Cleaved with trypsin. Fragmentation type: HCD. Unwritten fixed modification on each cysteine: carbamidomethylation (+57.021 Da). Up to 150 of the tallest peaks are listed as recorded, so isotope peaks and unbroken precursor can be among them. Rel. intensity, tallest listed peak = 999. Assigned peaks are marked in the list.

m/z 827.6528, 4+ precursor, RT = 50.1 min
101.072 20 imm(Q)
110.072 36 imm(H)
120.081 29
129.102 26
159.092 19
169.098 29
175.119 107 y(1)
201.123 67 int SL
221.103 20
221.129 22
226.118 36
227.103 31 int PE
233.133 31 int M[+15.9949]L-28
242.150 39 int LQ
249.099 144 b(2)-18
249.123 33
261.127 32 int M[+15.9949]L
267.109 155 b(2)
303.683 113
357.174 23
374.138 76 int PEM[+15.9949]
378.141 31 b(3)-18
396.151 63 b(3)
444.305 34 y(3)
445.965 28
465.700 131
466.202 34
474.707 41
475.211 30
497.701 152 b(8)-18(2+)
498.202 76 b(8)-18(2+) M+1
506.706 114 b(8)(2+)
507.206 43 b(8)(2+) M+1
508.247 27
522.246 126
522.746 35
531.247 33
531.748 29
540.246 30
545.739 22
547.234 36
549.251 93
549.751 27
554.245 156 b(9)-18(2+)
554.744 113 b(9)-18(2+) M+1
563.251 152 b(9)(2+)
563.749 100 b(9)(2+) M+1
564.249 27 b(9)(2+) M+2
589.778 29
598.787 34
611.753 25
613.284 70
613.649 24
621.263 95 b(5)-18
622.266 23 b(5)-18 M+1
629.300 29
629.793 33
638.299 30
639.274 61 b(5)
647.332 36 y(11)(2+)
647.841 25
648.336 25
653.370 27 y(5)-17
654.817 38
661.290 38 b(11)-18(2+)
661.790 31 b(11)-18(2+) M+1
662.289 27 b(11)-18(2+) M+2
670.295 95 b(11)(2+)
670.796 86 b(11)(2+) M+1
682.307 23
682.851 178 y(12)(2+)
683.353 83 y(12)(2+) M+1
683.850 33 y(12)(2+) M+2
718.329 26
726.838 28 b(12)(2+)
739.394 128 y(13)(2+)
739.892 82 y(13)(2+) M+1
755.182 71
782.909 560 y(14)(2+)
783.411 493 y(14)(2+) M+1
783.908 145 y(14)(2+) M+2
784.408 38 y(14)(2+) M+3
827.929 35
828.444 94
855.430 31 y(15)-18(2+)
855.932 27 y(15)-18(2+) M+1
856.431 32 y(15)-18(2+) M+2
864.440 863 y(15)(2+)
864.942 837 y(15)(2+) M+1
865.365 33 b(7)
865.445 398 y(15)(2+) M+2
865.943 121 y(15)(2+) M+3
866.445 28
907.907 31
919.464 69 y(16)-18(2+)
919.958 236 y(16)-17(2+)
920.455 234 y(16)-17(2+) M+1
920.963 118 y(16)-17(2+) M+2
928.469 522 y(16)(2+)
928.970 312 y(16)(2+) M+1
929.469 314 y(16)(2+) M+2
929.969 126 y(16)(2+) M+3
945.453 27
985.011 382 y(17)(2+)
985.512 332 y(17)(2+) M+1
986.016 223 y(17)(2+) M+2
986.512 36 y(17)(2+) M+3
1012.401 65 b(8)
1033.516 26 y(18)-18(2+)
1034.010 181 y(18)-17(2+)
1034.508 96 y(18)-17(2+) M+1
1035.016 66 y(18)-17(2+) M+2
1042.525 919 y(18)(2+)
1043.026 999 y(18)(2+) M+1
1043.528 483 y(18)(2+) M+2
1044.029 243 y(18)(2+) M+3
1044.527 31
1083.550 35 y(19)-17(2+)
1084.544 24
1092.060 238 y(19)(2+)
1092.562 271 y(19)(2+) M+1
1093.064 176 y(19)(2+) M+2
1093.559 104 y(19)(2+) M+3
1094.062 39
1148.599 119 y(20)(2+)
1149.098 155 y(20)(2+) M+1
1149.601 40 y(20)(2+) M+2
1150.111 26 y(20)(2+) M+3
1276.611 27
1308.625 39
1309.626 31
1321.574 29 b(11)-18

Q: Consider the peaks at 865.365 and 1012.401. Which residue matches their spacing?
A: They sit 147.036 apart, and that matches methionine (M) with oxidation (residue mass 147.035).

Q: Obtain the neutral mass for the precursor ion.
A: Subtract 1.00728 from the m/z and multiply the result by 4: 3306.582 Da.

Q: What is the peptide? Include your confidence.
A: EHEKDPEM[+15.9949]LVDLQYSLANSYASTPELRR
P(correct): 99%

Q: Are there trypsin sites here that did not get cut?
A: Missed cleavage count: 2; located after K4 and R27.